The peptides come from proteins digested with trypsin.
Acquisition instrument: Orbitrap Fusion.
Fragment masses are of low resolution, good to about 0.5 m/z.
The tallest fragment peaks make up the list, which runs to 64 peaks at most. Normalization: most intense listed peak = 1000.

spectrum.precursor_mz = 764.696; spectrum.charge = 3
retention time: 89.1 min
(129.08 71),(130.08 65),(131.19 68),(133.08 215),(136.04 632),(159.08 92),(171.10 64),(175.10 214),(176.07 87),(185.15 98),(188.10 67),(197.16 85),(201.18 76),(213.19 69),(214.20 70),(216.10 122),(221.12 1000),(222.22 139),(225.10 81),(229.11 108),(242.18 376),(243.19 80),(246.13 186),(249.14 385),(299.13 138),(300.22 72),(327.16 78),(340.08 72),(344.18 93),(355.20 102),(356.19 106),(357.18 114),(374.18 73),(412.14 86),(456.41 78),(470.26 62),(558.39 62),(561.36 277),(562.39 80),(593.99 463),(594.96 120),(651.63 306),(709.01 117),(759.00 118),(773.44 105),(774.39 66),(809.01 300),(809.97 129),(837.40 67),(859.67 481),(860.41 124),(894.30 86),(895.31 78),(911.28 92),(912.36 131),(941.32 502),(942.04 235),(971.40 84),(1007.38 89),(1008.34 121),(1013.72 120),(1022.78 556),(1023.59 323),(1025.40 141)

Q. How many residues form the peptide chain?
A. 18 amino acid residues.

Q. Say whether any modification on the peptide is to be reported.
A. No, none.

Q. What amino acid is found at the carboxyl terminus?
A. Arginine (R).

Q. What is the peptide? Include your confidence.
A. TFYYTTVDDAWRPDTVWR (confidence 0.99)

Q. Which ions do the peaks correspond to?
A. 136.04 [imm. Y]; 159.08 [imm. W]; 175.10 [y(1)]; 221.12 [a(2)]; 249.14 [b(2)]; 344.18 [y(2)-NH3]; 412.14 [b(3)]; 561.36 [y(4)]; 562.39 [y(4) isotope]; 593.99 [y(9)++]; 651.63 [y(10)++]; 709.01 [y(11)++]; 773.44 [y(6)]; 774.39 [y(6) isotope]; 809.01 [b(13)++ or y(13)++]; 859.67 [y(14)++]; 941.32 [y(15)++]; 1013.72 [y(16)-H2O++]; 1022.78 [y(16)++]

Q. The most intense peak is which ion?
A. m/z 221.12 represents a(2), namely the first 2 residues (TF), charge 1+, minus CO.

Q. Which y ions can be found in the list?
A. y1, y4, y6, y9, y10, y11, y14, y15 and y16.

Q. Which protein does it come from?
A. Protease 2 (MSMEG_5839, A0R4H9), residues 202 to 219.